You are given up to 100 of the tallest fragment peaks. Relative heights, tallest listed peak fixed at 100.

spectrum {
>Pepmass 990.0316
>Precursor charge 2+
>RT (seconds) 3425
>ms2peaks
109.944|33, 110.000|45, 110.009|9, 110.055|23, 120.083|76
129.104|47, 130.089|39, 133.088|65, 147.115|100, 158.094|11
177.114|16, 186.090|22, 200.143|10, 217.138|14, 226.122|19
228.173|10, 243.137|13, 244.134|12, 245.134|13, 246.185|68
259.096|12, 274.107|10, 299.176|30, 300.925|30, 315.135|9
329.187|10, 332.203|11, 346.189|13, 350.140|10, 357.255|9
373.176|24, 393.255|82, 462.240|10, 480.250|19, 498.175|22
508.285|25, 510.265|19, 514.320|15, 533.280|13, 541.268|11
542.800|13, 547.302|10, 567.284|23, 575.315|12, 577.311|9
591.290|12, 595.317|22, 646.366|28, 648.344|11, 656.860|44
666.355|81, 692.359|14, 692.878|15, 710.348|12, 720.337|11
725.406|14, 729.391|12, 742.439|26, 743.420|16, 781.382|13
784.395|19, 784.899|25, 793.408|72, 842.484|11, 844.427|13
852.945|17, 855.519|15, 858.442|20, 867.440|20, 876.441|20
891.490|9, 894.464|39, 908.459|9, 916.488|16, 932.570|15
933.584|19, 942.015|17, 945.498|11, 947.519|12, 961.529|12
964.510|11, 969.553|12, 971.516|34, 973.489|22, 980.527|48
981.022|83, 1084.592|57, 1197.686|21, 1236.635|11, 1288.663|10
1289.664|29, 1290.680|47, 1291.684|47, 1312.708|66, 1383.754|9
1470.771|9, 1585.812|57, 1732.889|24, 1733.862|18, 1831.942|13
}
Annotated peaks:
* 120.08 = imm(F)
* 129.10 = y1-18
* 130.09 = y1-17
* 147.12 = y1
* 217.14 = a2
* 228.17 = y2-18
* 243.14 = internal EL
* 245.13 = b2
* 246.19 = y2
* 274.11 = internal DAS
* 350.14 = internal SDF
* 393.26 = y3
* 508.29 = y4
* 514.32 = b4
* 542.80 = b9^2+
* 577.31 = y5-18
* 595.32 = y5
* 648.34 = y6-18
* 656.86 = b11^2+
* 666.36 = y6
* 725.41 = b6-17
* 742.44 = b6
* 781.38 = y7
* 784.40 = b14-18^2+
* 784.90 = b14-17^2+
* 793.41 = b14^2+
* 855.52 = b7
* 858.44 = b15-17^2+
* 894.46 = y8
* 916.49 = b16^2+
* 969.55 = b8
* 980.53 = prec-18^2+
* 981.02 = prec-17^2+
* 1084.59 = b9
* 1197.69 = b10
* 1236.64 = y11
* 1312.71 = b11
* 1383.75 = b12
* 1470.77 = b13
* 1585.81 = b14
* 1732.89 = b15
* 1831.94 = b16
Interpretation: FPIRVELNDLDASDFVK as its M+1 isotope (90%)
Modified residues: none; Calculated mass: 1977.0207 Da; Precursor neutral mass: 1978.049 Da (M+1 peak); Residues whose order the peaks leave open: F1-P2, I3-R4, V5-E6

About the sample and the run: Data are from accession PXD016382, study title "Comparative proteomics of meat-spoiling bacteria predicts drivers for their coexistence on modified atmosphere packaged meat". Conditions of this sample: material: bacterial cells; medium: meat simulation medium; time: exponential growth phase. The digestion used trypsin. The measurements used Q Exactive HF-X as the mass spectrometer and HCD for fragmentation.